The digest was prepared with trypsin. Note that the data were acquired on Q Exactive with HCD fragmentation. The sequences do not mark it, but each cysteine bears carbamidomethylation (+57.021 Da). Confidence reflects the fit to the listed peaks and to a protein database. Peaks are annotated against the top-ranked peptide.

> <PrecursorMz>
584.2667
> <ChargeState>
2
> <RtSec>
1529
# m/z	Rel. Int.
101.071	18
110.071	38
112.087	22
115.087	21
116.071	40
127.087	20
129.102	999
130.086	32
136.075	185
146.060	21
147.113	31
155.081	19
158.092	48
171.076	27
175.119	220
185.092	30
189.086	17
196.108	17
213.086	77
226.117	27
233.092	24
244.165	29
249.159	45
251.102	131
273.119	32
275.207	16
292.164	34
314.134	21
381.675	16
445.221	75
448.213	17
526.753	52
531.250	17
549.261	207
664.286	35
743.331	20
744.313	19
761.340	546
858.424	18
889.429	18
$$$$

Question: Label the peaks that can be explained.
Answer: 175.119 is y1+ +R, 448.213 is y4+ +SAD, 549.261 is y5+ +T, 664.286 is y6+ +D, 761.340 is y7+ +P, 889.429 is y8+ +K, 445.221 is y8++, 526.753 is y9++ +Y, 158.092 is y1-NH3+, 273.119 is y2-NH3+, 531.250 is y5-H2O+, 743.331 is y7-H2O+, 744.313 is y7-NH3+, 251.102 is a2+, 171.076 is int. TS-H2O, 185.092 is int. PD-CO, 189.086 is int. TS, 213.086 is int. PD, 292.164 is int. YK, 314.134 is int. PDT, 112.087 is imm. R-NH3, 136.075 is imm. Y

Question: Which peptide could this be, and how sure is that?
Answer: DYKPDTSADR
Assignment confidence: 99%

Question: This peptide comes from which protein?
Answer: Trypsin inhibitor, putative (Bm4303, A0A4E9F9C1), residues 394 to 403; the same sequence is also encoded elsewhere (other genes: 2).

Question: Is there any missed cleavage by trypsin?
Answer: No site was missed.

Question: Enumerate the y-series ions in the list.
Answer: y1, y4, y5, y6, y7, y8 and y9.